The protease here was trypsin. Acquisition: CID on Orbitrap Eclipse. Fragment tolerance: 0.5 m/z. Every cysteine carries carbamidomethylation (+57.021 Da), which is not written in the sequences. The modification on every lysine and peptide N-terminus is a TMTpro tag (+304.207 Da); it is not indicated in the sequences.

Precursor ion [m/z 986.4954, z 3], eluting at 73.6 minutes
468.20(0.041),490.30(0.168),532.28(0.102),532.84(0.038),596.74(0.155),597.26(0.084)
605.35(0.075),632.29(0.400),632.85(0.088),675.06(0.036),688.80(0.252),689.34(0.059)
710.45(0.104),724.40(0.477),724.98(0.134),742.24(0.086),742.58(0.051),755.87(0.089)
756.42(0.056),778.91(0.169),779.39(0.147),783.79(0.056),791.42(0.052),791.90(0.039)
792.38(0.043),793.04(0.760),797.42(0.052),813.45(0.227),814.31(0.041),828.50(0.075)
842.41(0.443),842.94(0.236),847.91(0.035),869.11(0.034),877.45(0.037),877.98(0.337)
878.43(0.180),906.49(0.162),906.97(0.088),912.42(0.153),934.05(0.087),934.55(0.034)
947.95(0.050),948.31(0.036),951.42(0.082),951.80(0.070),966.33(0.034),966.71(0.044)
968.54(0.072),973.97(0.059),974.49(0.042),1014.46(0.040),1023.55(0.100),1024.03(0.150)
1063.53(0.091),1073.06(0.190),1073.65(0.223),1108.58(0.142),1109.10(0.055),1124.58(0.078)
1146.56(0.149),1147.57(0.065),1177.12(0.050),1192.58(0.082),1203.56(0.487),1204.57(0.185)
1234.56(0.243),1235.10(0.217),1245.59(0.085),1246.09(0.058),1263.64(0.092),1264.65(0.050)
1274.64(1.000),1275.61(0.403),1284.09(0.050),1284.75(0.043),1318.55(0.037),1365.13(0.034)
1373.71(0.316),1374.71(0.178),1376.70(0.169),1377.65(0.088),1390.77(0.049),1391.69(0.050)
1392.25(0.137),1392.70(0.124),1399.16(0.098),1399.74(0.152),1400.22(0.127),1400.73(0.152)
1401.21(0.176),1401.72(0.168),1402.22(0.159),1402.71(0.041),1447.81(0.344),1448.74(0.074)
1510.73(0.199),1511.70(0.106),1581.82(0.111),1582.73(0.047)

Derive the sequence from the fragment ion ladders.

With a charge of 3+, the precursor at m/z 986.4954 amounts to 2956.464 Da as a neutral molecule.

y-ion series, C-terminus onward, starting at 19.018 (water plus a proton):
y? 490.30: +471.28 = residues left unassigned
y? 605.35: +115.05 = D
y? 742.24: +136.89 = H
y? 813.45: +71.21 = A
y? 912.42: +98.97 = V
y? 1146.56: +234.14 = a mass that would fit A + Y, or F + S, or H + P, or M(+15.99) + S
y? 1203.56: +57.00 = G
y? 1274.64: +71.08 = A
y? 1373.71: +99.07 = V
y? 1510.73: +137.02 = H
y? 1581.82: +71.09 = A
MH+ - last y ion: 1375.65 = residues left unassigned

The b-ion series, read from the N-terminus, with a start of 1.007 (one proton):
b? 710.45: +709.44 = residues left unassigned
b? 797.42: +86.97 = S
b? 934.55: +137.13 = H
b? 1063.53: +128.98 = E
b? 1192.58: +129.05 = E
b? 1263.64: +71.06 = A
b? 1376.70: +113.06 = L/I
b? 1447.81: +71.11 = A

These steps get as far as (709.44 Da)SHEEALAHVAG(234.14 Da)VAHD(471.28 Da), leaving the gaps open. Leu and Ile weigh the same, so both are written L.

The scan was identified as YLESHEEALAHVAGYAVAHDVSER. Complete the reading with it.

The gap of 709.44 is (tmtpro)-YLE, calculated 709.397.
The gap of 234.14 is YA, calculated 234.100.
The gap of 471.28 is VSER, calculated 471.244.
Whole peptide: calculated 2956.464 Da, measured 2956.464.

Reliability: 0.99
Matched peaks: 490.30 [y4], 532.28 [b6²⁺], 596.74 [b7²⁺], 605.35 [y5], 632.29 [b8²⁺], 688.80 [b9²⁺], 710.45 [b3], 724.40 [b10²⁺ or y6-H2O], 742.24 [y6], 755.87 [y14²⁺], 779.39 [b4-H2O or b19-H2O³⁺], 791.42 [y15²⁺], 793.04 [b11²⁺ or y22³⁺], 797.42 [b4], 813.45 [y7], 814.31 [y7 isotope], 842.41 [b12²⁺], 847.91 [y16²⁺], 877.98 [b13²⁺], 906.49 [b14²⁺ or a5], 912.42 [y8], 934.55 [b5], 947.95 [y18²⁺], 1023.55 [b16²⁺], 1063.53 [b6], 1073.06 [b17²⁺], 1108.58 [b18²⁺], 1124.58 [y21²⁺], 1146.56 [y10], 1147.57 [y10 isotope], 1177.12 [b19²⁺], 1192.58 [b7], 1203.56 [y11], 1204.57 [y11 isotope], 1234.56 [b20²⁺], 1245.59 [y23²⁺ or b8-H2O], 1263.64 [b8], 1264.65 [b8 isotope], 1274.64 [y12], 1275.61 [y12 isotope], 1284.09 [b21²⁺], 1373.71 [y13], 1374.71 [y13 isotope], 1376.70 [b9], 1377.65 [b9 isotope], 1392.25 [b23²⁺], 1447.81 [b10], 1448.74 [b10 isotope], 1510.73 [y14], 1511.70 [y14 isotope], 1581.82 [y15], 1582.73 [y15 isotope]